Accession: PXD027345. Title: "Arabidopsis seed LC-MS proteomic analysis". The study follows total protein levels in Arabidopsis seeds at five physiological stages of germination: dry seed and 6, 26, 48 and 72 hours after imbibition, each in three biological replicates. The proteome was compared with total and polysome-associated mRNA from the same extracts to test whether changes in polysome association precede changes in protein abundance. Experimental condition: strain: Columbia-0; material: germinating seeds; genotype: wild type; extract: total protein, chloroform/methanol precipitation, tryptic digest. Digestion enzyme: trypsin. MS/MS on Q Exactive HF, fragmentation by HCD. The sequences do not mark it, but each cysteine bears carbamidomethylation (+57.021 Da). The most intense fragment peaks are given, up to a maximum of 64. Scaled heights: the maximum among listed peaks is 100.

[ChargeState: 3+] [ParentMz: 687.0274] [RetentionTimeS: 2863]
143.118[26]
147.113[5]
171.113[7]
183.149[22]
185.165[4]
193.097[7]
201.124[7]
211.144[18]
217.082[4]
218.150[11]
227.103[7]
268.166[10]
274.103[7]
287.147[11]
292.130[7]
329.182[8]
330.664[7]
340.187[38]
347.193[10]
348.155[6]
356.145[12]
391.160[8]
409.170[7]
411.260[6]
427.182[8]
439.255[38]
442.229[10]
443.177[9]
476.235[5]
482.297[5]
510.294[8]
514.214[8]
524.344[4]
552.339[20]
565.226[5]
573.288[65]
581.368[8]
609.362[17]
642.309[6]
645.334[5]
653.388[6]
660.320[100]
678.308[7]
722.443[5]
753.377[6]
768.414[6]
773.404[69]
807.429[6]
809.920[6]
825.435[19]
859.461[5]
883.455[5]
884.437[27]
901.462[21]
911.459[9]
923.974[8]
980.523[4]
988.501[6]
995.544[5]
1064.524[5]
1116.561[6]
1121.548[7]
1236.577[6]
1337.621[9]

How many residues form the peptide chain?
Length: 19 residues.

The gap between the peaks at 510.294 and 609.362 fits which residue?
They sit 99.068 apart, and that matches valine (V) (residue mass 99.068).

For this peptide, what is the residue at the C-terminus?
Lysine, i.e. K.

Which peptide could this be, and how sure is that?
  GLPLEVITN(deam)GYQISPEEAK (firm, 98%)

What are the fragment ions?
{"660.32": "y6", "773.40": "y7", "573.29": "y5", "340.19": "internal PLE", "439.26": "internal PLEV", "884.44": "y8-17", "143.12": "a2", "183.15": "internal LP-28", "901.46": "y8", "552.34": "internal PLEVI", "211.14": "internal LP", "609.36": "b6", "356.15": "internal PEE", "218.15": "y2", "287.15": "y5^2", "442.23": "y8-18^2", "347.19": "y3", "268.17": "b3", "443.18": "internal SPEE", "1337.62": "y12", "510.29": "b5", "329.18": "y3-18", "427.18": "internal PEEA", "581.37": "a6", "171.11": "b2", "1121.55": "y10", "227.10": "internal PE", "274.10": "internal TN(deam)G", "292.13": "internal YQ", "201.12": "y2-17", "330.66": "y6^2", "1236.58": "y11", "653.39": "internal PLEVIT", "642.31": "y6-18", "147.11": "y1", "476.24": "y4", "995.54": "b10", "1064.52": "y9", "722.44": "b7", "482.30": "a5", "883.46": "y8-18", "217.08": "internal TN(deam)"}